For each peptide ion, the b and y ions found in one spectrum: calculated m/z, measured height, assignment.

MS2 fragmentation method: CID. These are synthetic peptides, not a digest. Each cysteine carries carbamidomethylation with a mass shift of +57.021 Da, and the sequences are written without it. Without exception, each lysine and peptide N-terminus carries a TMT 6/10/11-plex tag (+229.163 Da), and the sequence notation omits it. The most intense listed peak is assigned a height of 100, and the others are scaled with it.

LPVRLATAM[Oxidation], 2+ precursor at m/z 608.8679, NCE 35
237.0903	3	y2
338.1380	2	y3
339.6838	1	y6(2+)
343.2543	60	b1
348.2419	8	b4(2+)
404.7840	1	b5(2+)
437.7444	1	y8(2+)
440.3070	4	b2
490.8264	10	b7(2+)
522.2592	2	y5
526.3449	49	b8(2+)
539.3754	2	b3
678.3604	7	y6
695.4766	3	b4
808.5606	1	b5
874.4815	100	y8
879.5977	4	b6
980.6454	3	b7
1051.6825	6	b8

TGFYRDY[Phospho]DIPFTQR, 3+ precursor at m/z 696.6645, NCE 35
303.1775	2	y2
324.6768	2	y5(2+)
331.2179	1	b1
388.2393	2	b2
404.2252	4	y3
427.7397	10	b5(2+)
485.2532	11	b6(2+)
535.3077	6	b3
551.2936	3	y4
606.7681	6	b7(2+)
648.3464	34	y5
664.2815	100	b8(2+)
720.8235	27	b9(2+)
761.4304	43	y6
769.3499	4	b10(2+)
777.3428	1	y11(2+)
842.8842	8	b11(2+)
850.8771	1	y12(2+)
854.4722	1	b5
876.4574	2	y7
879.3878	4	y13(2+)
893.4080	2	b12(2+)
957.4373	6	b13(2+)
1119.4871	2	y8
1234.5140	3	y9
1327.5558	2	b8
1440.6398	3	b9

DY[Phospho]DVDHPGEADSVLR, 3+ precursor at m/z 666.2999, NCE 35
288.2030	2	y2
330.6874	1	y6(2+)
345.1971	5	b1
387.2714	4	y3
423.7194	2	y8(2+)
472.2458	77	y9(2+)
474.3035	41	y4
527.7076	36	b6(2+)
540.7753	22	y10(2+)
576.2340	11	b7(2+)
588.2268	12	b2
589.3304	13	y5
598.2888	6	y11(2+)
604.7448	11	b8(2+)
647.8229	76	y12(2+)
660.3675	14	y6
669.2661	1	b9(2+)
703.2538	46	b3
704.7846	16	b10(2+)
705.3364	5	y13(2+)
762.2981	42	b11(2+)
789.4101	12	y7
802.3221	18	b4
805.8141	3	b12(2+)
826.8513	4	y14(2+)
846.4316	42	y8
855.3483	3	b13(2+)
911.8903	12	b14(2+)
917.3491	69	b5
943.4843	100	y9
1054.4081	28	b6
1080.5432	1	y10

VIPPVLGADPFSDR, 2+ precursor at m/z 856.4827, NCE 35
329.2386	16	b1
442.3227	30	b2
621.2991	100	y5
635.8250	9	y12(2+)
735.4966	3	b5
848.5807	1	b6
864.3846	1	y8
976.6393	2	b8
977.4687	3	y9
1091.6663	61	b9
1173.5898	4	y11
1270.6426	55	y12
1383.7267	9	y13
1537.8463	4	b13

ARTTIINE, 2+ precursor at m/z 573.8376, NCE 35
262.1034	7	y2
330.2055	4	b4(2+)
375.1874	2	y3
386.7476	9	b5(2+)
443.2896	20	b6(2+)
457.3084	3	b2
500.3111	100	b7(2+)
558.3561	1	b3
659.4038	2	b4
772.4879	13	b5
846.4680	2	y7
885.5719	21	b6
999.6149	3	b7

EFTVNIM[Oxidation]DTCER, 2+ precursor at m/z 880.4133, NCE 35
359.2128	14	b1
565.2399	100	y4
607.3289	14	b3
706.3973	14	b4
820.4402	29	b5
933.5243	29	b6
1195.5867	57	b8
1401.6138	14	y11

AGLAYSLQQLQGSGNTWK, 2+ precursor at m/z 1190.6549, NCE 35
358.2288	9	b2
376.2757	20	y1
471.3128	29	b3
542.3500	46	b4
562.3550	23	y2
663.4027	15	y3
705.4133	45	b5
777.4457	8	y4
792.4453	40	b6
794.9359	2	y12(2+)
834.4671	33	y5
905.5294	29	b7
921.4991	22	y6
978.5206	100	y7
1033.5880	52	b8
1106.5792	44	y8
1161.6465	54	b9
1219.6632	42	y9
1274.7306	48	b10
1347.7218	30	y10
1402.7892	46	b11
1459.8107	21	b12
1475.7804	24	y11
1546.8427	14	b13
1588.8645	16	y12
1603.8641	3	b14
1675.8965	27	y13
1717.9071	7	b15
1818.9547	6	b16
1838.9598	14	y14
1909.9969	8	y15

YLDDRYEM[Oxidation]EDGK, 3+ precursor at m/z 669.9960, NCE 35
433.2972	57	y2
446.7399	14	b5(2+)
548.3242	7	y3
592.7929	21	b7(2+)
621.3445	100	b3
636.8082	36	y8(2+)
694.3217	79	y9(2+)
736.3715	21	b4
788.3453	57	b10(2+)

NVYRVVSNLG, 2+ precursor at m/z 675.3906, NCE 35
303.1663	4	y3
344.2131	12	b1
431.2608	7	b5(2+)
443.2816	13	b2
480.7950	10	b6(2+)
489.2667	2	y5
524.3110	5	b7(2+)
581.3325	100	b8(2+)
588.3351	3	y6
606.3448	9	b3
637.8746	63	b9(2+)
744.4363	5	y7
762.4460	4	b4
861.5144	3	b5
907.4996	16	y8
960.5828	7	b6
1006.5680	13	y9
1047.6149	3	b7
1161.6577	8	b8